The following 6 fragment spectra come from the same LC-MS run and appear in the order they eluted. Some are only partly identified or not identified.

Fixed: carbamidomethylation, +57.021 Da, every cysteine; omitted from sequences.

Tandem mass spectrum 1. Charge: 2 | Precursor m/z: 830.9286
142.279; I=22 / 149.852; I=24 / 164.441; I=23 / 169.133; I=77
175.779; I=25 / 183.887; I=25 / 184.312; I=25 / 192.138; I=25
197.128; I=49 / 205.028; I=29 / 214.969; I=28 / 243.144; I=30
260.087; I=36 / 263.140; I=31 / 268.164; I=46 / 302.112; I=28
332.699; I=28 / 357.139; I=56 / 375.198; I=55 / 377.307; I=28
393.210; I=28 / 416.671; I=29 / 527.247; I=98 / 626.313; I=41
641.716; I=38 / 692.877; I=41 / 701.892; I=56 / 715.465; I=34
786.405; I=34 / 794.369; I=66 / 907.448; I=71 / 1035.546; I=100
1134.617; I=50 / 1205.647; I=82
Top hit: SGDPVAVKLFE[+14.0157]ENNK (0.45); SGDPVAVKLFEE[+14.0157]NNK (0.45)
Species: Flavobacterium johnsoniae
Precursor neutral mass: 1659.843 Da
Matched peaks (best match):
142.279; I=22 (n/a) / 149.852; I=24 (n/a) / 164.441; I=23 (n/a) / 169.133; I=77 (internal-PV-CO)
175.779; I=25 (n/a) / 183.887; I=25 (n/a) / 184.312; I=25 (n/a) / 192.138; I=25 (n/a)
197.128; I=49 (internal-PV) / 205.028; I=29 (n/a) / 214.969; I=28 (n/a) / 243.144; I=30 (y_2-H2O+)
260.087; I=36 (b_3+) / 263.140; I=31 (n/a) / 268.164; I=46 (internal-PVA) / 302.112; I=28 (n/a)
332.699; I=28 (n/a) / 357.139; I=56 (b_4+) / 375.198; I=55 (y_3+) / 377.307; I=28 (n/a)
393.210; I=28 (n/a) / 416.671; I=29 (n/a) / 527.247; I=98 (b_6+) / 626.313; I=41 (b_7+)
641.716; I=38 (n/a) / 692.877; I=41 (y_12-NH3++) / 701.892; I=56 (n/a) / 715.465; I=34 (n/a)
786.405; I=34 (n/a) / 794.369; I=66 (y_6+) / 907.448; I=71 (y_7+) / 1035.546; I=100 (y_8+)
1134.617; I=50 (y_9+) / 1205.647; I=82 (y_10+)

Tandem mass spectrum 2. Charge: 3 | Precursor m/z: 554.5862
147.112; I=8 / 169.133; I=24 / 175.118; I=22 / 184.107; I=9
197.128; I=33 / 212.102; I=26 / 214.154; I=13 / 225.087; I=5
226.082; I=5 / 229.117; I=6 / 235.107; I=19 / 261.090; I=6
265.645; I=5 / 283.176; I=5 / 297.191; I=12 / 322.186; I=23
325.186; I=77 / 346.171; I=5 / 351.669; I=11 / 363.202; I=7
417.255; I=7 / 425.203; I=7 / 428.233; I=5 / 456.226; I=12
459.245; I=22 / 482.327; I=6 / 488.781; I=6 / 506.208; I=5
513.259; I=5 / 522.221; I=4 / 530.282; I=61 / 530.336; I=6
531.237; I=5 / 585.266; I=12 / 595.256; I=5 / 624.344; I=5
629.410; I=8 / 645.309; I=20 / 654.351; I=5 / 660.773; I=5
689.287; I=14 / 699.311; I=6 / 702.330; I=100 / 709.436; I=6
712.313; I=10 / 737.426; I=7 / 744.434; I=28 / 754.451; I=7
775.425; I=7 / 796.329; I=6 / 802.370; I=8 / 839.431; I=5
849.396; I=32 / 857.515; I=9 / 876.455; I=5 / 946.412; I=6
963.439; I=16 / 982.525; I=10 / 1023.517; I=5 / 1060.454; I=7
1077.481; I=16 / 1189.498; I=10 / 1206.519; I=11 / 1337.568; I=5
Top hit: [+26.0157]-IGQMENNFGDAHFR (0.90)
Calculated monoisotopic mass: 1660.7416 Da
Mass error: -2.9 ppm
Species: Flavobacterium johnsoniae
Precursor neutral mass: 1660.737 Da
Matched peaks:
147.112; I=8 (n/a) / 169.133; I=24 (a_2+) / 175.118; I=22 (y_1+) / 184.107; I=9 (n/a)
197.128; I=33 (b_2+) / 212.102; I=26 (n/a) / 214.154; I=13 (n/a) / 225.087; I=5 (n/a)
226.082; I=5 (n/a) / 229.117; I=6 (n/a) / 235.107; I=19 (n/a) / 261.090; I=6 (internal-ME)
265.645; I=5 (y_4++) / 283.176; I=5 (n/a) / 297.191; I=12 (a_3+) / 322.186; I=23 (y_2+)
325.186; I=77 (b_3+) / 346.171; I=5 (n/a) / 351.669; I=11 (y_6++) / 363.202; I=7 (n/a)
417.255; I=7 (n/a) / 425.203; I=7 (y_7++) / 428.233; I=5 (a_4+) / 456.226; I=12 (b_4+)
459.245; I=22 (y_3+) / 482.327; I=6 (n/a) / 488.781; I=6 (n/a) / 506.208; I=5 (n/a)
513.259; I=5 (y_4-NH3+) / 522.221; I=4 (n/a) / 530.282; I=61 (y_4+) / 530.336; I=6 (n/a)
531.237; I=5 (n/a) / 585.266; I=12 (b_5+) / 595.256; I=5 (y_10-NH3++) / 624.344; I=5 (n/a)
629.410; I=8 (n/a) / 645.309; I=20 (y_5+) / 654.351; I=5 (n/a) / 660.773; I=5 (y_11-NH3++)
689.287; I=14 (n/a) / 699.311; I=6 (b_6+) / 702.330; I=100 (y_6+) / 709.436; I=6 (n/a)
712.313; I=10 (n/a) / 737.426; I=7 (n/a) / 744.434; I=28 (n/a) / 754.451; I=7 (n/a)
775.425; I=7 (n/a) / 796.329; I=6 (b_7-NH3+) / 802.370; I=8 (n/a) / 839.431; I=5 (n/a)
849.396; I=32 (y_7+) / 857.515; I=9 (n/a) / 876.455; I=5 (n/a) / 946.412; I=6 (y_8-NH3+)
963.439; I=16 (y_8+) / 982.525; I=10 (n/a) / 1023.517; I=5 (n/a) / 1060.454; I=7 (y_9-NH3+)
1077.481; I=16 (y_9+) / 1189.498; I=10 (y_10-NH3+) / 1206.519; I=11 (y_10+) / 1337.568; I=5 (y_11+)

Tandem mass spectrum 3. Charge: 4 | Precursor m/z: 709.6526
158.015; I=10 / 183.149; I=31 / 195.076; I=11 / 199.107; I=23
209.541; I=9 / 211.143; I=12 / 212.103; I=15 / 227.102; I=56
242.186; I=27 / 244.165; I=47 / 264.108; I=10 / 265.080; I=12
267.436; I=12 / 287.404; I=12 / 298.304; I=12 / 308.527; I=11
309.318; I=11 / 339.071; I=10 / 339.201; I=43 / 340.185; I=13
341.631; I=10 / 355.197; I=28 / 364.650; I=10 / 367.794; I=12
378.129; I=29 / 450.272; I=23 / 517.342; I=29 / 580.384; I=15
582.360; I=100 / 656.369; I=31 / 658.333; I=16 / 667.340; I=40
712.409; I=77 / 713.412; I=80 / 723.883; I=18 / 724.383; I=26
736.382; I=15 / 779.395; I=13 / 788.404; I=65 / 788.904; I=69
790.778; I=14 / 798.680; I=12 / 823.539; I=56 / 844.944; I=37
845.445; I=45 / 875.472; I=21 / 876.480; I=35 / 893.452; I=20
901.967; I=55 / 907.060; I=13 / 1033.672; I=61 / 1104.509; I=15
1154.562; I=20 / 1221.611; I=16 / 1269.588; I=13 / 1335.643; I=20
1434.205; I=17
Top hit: [+26.0157]-EALKPTINHSSEIELNPILKPIQPK (0.30)
Precursor neutral mass: 2834.581 Da
Matched peaks:
158.015; I=10 (n/a) / 183.149; I=31 (internal-PI-CO) / 195.076; I=11 (n/a) / 199.107; I=23 (a_2+)
209.541; I=9 (n/a) / 211.143; I=12 (internal-PI) / 212.103; I=15 (internal-NP) / 227.102; I=56 (b_2+)
242.186; I=27 (internal-LK) / 244.165; I=47 (y_2+) / 264.108; I=10 (n/a) / 265.080; I=12 (n/a)
267.436; I=12 (n/a) / 287.404; I=12 (n/a) / 298.304; I=12 (n/a) / 308.527; I=11 (n/a)
309.318; I=11 (n/a) / 339.071; I=10 (n/a) / 339.201; I=43 (internal-PIQ) / 340.185; I=13 (b_3+)
341.631; I=10 (n/a) / 355.197; I=28 (y_3-NH3+) / 364.650; I=10 (n/a) / 367.794; I=12 (n/a)
378.129; I=29 (n/a) / 450.272; I=23 (b_4-H2O+) / 517.342; I=29 (y_9++) / 580.384; I=15 (n/a)
582.360; I=100 (y_5+) / 656.369; I=31 (n/a) / 658.333; I=16 (b_12-H2O++) / 667.340; I=40 (b_12++)
712.409; I=77 (n/a) / 713.412; I=80 (n/a) / 723.883; I=18 (b_13++) / 724.383; I=26 (b_13++ iso1)
736.382; I=15 (n/a) / 779.395; I=13 (b_14-H2O++) / 788.404; I=65 (b_14++) / 788.904; I=69 (b_14++ iso1)
790.778; I=14 (n/a) / 798.680; I=12 (n/a) / 823.539; I=56 (y_7+) / 844.944; I=37 (b_15++)
845.445; I=45 (b_15++ iso1) / 875.472; I=21 (n/a) / 876.480; I=35 (b_8-NH3+) / 893.452; I=20 (b_16-NH3++)
901.967; I=55 (b_16++) / 907.060; I=13 (n/a) / 1033.672; I=61 (y_9+) / 1104.509; I=15 (n/a)
1154.562; I=20 (n/a) / 1221.611; I=16 (n/a) / 1269.588; I=13 (n/a) / 1335.643; I=20 (n/a)
1434.205; I=17 (n/a)

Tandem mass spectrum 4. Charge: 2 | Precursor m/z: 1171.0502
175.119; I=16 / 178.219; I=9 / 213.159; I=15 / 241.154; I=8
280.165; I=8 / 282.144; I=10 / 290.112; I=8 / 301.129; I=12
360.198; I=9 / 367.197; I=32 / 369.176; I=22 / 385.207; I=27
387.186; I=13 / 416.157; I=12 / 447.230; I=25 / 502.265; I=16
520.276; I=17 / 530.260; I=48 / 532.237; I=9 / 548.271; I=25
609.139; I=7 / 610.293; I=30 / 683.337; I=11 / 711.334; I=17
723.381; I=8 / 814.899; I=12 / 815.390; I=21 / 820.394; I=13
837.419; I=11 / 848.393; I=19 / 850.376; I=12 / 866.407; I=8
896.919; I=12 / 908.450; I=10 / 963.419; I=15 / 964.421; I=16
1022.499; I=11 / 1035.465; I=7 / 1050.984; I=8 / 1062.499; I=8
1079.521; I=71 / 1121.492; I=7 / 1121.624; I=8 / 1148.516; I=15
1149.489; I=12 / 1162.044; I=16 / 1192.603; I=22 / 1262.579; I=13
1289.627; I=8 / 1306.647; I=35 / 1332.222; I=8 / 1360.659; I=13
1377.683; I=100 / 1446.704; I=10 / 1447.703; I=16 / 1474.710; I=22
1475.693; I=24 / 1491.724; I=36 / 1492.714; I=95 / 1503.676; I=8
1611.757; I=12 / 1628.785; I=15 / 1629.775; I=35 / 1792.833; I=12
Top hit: [+27.9949]-LTGSYYHNANLGNANIYSANR (0.85)
Calculated monoisotopic mass: 2340.0883 Da
Mass error: -1.1 ppm
Species: Flavobacterium johnsoniae
Precursor neutral mass: 2340.086 Da
Matched peaks:
175.119; I=16 (y_1+) / 178.219; I=9 (n/a) / 213.159; I=15 (n/a) / 241.154; I=8 (n/a)
280.165; I=8 (n/a) / 282.144; I=10 (b_3-H2O+) / 290.112; I=8 (n/a) / 301.129; I=12 (internal-YH)
360.198; I=9 (y_3+) / 367.197; I=32 (n/a) / 369.176; I=22 (b_4-H2O+) / 385.207; I=27 (n/a)
387.186; I=13 (b_4+) / 416.157; I=12 (n/a) / 447.230; I=25 (y_4+) / 502.265; I=16 (n/a)
520.276; I=17 (n/a) / 530.260; I=48 (n/a) / 532.237; I=9 (b_5-H2O+) / 548.271; I=25 (n/a)
609.139; I=7 (n/a) / 610.293; I=30 (y_5+) / 683.337; I=11 (n/a) / 711.334; I=17 (n/a)
723.381; I=8 (y_6+) / 814.899; I=12 (y_15++) / 815.390; I=21 (n/a) / 820.394; I=13 (y_7-NH3+)
837.419; I=11 (y_7+) / 848.393; I=19 (n/a) / 850.376; I=12 (b_7+) / 866.407; I=8 (b_16++)
896.919; I=12 (n/a) / 908.450; I=10 (y_8+) / 963.419; I=15 (n/a) / 964.421; I=16 (b_8+)
1022.499; I=11 (y_9+) / 1035.465; I=7 (n/a) / 1050.984; I=8 (n/a) / 1062.499; I=8 (y_10-NH3+)
1079.521; I=71 (y_10+) / 1121.492; I=7 (a_10+) / 1121.624; I=8 (n/a) / 1148.516; I=15 (n/a)
1149.489; I=12 (b_10+) / 1162.044; I=16 (p-H2O++) / 1192.603; I=22 (y_11+) / 1262.579; I=13 (b_11+)
1289.627; I=8 (y_12-NH3+) / 1306.647; I=35 (y_12+) / 1332.222; I=8 (n/a) / 1360.659; I=13 (y_13-NH3+)
1377.683; I=100 (y_13+) / 1446.704; I=10 (n/a) / 1447.703; I=16 (n/a) / 1474.710; I=22 (y_14-NH3+)
1475.693; I=24 (n/a) / 1491.724; I=36 (y_14+) / 1492.714; I=95 (n/a) / 1503.676; I=8 (n/a)
1611.757; I=12 (y_15-NH3+) / 1628.785; I=15 (y_15+) / 1629.775; I=35 (n/a) / 1792.833; I=12 (n/a)

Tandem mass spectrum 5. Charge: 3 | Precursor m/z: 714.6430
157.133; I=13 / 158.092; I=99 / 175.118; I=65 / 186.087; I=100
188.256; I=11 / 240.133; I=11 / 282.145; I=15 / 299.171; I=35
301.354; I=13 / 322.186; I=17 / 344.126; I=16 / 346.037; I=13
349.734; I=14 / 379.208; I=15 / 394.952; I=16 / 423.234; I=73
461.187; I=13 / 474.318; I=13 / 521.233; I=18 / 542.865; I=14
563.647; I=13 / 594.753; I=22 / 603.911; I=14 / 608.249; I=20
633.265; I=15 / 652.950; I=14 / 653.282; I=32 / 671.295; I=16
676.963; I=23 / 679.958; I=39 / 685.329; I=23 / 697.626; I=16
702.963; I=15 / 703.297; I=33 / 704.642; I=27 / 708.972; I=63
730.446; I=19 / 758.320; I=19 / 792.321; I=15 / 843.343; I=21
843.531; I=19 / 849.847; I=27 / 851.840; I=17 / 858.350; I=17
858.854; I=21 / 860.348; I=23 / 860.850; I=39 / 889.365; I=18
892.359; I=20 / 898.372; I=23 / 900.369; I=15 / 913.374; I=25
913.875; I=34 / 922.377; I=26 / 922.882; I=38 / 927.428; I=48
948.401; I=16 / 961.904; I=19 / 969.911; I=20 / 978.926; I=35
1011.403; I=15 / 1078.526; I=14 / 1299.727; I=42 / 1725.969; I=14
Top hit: NALQNSSVSFEGGQFDTFR and a calcium ion in place of two protons (+37.947 Da), position not fixed by the fragments (0.40)
Precursor neutral mass: 2140.907 Da
Matched peaks:
157.133; I=13 (n/a) / 158.092; I=99 (a_2+) / 175.118; I=65 (y_1+) / 186.087; I=100 (b_2+)
188.256; I=11 (n/a) / 240.133; I=11 (n/a) / 282.145; I=15 (b_3-NH3+) / 299.171; I=35 (b_3+)
301.354; I=13 (n/a) / 322.186; I=17 (y_2+) / 344.126; I=16 (n/a) / 346.037; I=13 (n/a)
349.734; I=14 (n/a) / 379.208; I=15 (n/a) / 394.952; I=16 (n/a) / 423.234; I=73 (y_3+)
461.187; I=13 (n/a) / 474.318; I=13 (n/a) / 521.233; I=18 (y_4-NH3+) / 542.865; I=14 (n/a)
563.647; I=13 (n/a) / 594.753; I=22 (n/a) / 603.911; I=14 (n/a) / 608.249; I=20 (n/a)
633.265; I=15 (n/a) / 652.950; I=14 (y_17+++) / 653.282; I=32 (y_17+++ iso1) / 671.295; I=16 (n/a)
676.963; I=23 (n/a) / 679.958; I=39 (n/a) / 685.329; I=23 (y_5+) / 697.626; I=16 (n/a)
702.963; I=15 (n/a) / 703.297; I=33 (n/a) / 704.642; I=27 (n/a) / 708.972; I=63 (p-NH3+++)
730.446; I=19 (n/a) / 758.320; I=19 (n/a) / 792.321; I=15 (y_14-H2O++) / 843.343; I=21 (n/a)
843.531; I=19 (n/a) / 849.847; I=27 (n/a) / 851.840; I=17 (n/a) / 858.350; I=17 (y_15++)
858.854; I=21 (y_15++ iso1) / 860.348; I=23 (n/a) / 860.850; I=39 (n/a) / 889.365; I=18 (n/a)
892.359; I=20 (n/a) / 898.372; I=23 (n/a) / 900.369; I=15 (n/a) / 913.374; I=25 (y_16-H2O++)
913.875; I=34 (y_16-H2O++ iso1) / 922.377; I=26 (y_16++) / 922.882; I=38 (y_16++ iso1) / 927.428; I=48 (y_8+)
948.401; I=16 (n/a) / 961.904; I=19 (n/a) / 969.911; I=20 (y_17-H2O++) / 978.926; I=35 (y_17++)
1011.403; I=15 (n/a) / 1078.526; I=14 (n/a) / 1299.727; I=42 (n/a) / 1725.969; I=14 (n/a)

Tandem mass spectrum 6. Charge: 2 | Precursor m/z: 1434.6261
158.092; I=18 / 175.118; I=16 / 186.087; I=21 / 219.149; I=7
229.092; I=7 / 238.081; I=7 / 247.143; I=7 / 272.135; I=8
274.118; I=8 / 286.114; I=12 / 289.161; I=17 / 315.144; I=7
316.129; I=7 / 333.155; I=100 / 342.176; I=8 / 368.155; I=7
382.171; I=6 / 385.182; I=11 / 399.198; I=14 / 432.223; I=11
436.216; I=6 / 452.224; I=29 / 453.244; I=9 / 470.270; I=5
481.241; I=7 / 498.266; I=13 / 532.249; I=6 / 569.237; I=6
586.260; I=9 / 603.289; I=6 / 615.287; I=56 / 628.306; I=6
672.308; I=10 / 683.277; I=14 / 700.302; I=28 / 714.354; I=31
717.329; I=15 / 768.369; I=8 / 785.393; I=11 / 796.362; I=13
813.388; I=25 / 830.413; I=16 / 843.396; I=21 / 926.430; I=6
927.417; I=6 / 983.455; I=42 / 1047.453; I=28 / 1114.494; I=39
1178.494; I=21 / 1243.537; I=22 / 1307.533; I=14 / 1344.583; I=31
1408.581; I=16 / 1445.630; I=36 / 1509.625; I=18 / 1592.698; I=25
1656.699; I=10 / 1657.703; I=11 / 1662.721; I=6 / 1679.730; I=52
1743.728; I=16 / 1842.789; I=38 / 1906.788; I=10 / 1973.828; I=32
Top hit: NAFVGNNIMYSFTTEMGM[+15.9949]EVYYNR via the M+1 peak (0.98)
Calculated monoisotopic mass: 2866.2401 Da
Species: Flavobacterium johnsoniae
Precursor neutral mass: 2867.238 Da (M+1 peak)
Matched peaks:
158.092; I=18 (a_2+) / 175.118; I=16 (y_1+) / 186.087; I=21 (b_2+) / 219.149; I=7 (internal-FV-CO)
229.092; I=7 (internal-NN) / 238.081; I=7 (n/a) / 247.143; I=7 (internal-FV) / 272.135; I=8 (y_2-NH3+)
274.118; I=8 (n/a) / 286.114; I=12 (internal-GNN) / 289.161; I=17 (y_2+) / 315.144; I=7 (b_3-H2O+)
316.129; I=7 (b_3-NH3+) / 333.155; I=100 (b_3+) / 342.176; I=8 (internal-NNI) / 368.155; I=7 (n/a)
382.171; I=6 (n/a) / 385.182; I=11 (internal-VGNN) / 399.198; I=14 (internal-GNNI) / 432.223; I=11 (b_4+)
436.216; I=6 (n/a) / 452.224; I=29 (y_3+) / 453.244; I=9 (n/a) / 470.270; I=5 (n/a)
481.241; I=7 (n/a) / 498.266; I=13 (n/a) / 532.249; I=6 (n/a) / 569.237; I=6 (n/a)
586.260; I=9 (b_6-NH3+) / 603.289; I=6 (b_6+) / 615.287; I=56 (y_4+) / 628.306; I=6 (n/a)
672.308; I=10 (n/a) / 683.277; I=14 (n/a) / 700.302; I=28 (b_7-NH3+) / 714.354; I=31 (y_5+)
717.329; I=15 (b_7+) / 768.369; I=8 (n/a) / 785.393; I=11 (n/a) / 796.362; I=13 (n/a)
813.388; I=25 (b_8-NH3+) / 830.413; I=16 (b_8+) / 843.396; I=21 (y_6+) / 926.430; I=6 (y_7-CH4SO+)
927.417; I=6 (n/a) / 983.455; I=42 (y_8-CH4SO+) / 1047.453; I=28 (y_8+) / 1114.494; I=39 (y_9-CH4SO+)
1178.494; I=21 (y_9+) / 1243.537; I=22 (y_10-CH4SO+) / 1307.533; I=14 (y_10+) / 1344.583; I=31 (y_11-CH4SO+)
1408.581; I=16 (y_11+) / 1445.630; I=36 (y_12-CH4SO+) / 1509.625; I=18 (y_12+) / 1592.698; I=25 (y_13-CH4SO+)
1656.699; I=10 (y_13+) / 1657.703; I=11 (y_13+ iso1) / 1662.721; I=6 (n/a) / 1679.730; I=52 (y_14-CH4SO+)
1743.728; I=16 (y_14+) / 1842.789; I=38 (y_15-CH4SO+) / 1906.788; I=10 (y_15+) / 1973.828; I=32 (y_16-CH4SO+)

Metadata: Sample: Flavobacterium johnsoniae UW101. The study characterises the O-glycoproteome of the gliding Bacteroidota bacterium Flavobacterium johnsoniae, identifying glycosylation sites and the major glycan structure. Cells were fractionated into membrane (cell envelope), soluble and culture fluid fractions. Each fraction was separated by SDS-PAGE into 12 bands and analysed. Experimental condition: strain: UW101; extract: SDS-PAGE gel bands, trypsin digest. Proteins were digested with trypsin. The instrument used was Orbitrap Fusion Lumos.